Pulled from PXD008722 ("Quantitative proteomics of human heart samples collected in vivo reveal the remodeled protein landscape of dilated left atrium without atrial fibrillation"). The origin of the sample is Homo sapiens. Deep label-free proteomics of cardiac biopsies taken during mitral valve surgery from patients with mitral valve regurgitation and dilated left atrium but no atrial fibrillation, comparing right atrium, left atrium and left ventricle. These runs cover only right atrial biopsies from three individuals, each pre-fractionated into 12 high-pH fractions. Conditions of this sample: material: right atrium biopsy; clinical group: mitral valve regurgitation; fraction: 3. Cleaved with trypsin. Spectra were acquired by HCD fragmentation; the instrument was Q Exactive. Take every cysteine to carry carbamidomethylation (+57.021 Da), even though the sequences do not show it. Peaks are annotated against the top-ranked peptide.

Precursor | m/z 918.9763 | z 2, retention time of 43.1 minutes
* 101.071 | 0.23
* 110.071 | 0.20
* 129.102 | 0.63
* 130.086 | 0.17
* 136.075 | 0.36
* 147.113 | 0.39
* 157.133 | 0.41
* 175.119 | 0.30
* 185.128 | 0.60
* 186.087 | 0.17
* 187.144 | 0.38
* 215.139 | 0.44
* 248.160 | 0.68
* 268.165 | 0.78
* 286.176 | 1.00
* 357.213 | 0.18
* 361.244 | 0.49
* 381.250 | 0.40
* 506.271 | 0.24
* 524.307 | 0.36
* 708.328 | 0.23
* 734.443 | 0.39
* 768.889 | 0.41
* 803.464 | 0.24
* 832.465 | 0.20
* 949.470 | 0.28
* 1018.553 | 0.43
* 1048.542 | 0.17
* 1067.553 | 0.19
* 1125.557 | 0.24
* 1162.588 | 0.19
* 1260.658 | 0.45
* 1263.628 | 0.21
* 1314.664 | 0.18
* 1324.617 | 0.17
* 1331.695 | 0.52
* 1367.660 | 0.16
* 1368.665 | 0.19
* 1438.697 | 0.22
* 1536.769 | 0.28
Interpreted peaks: nothing assigned
Ranked matches: no confident match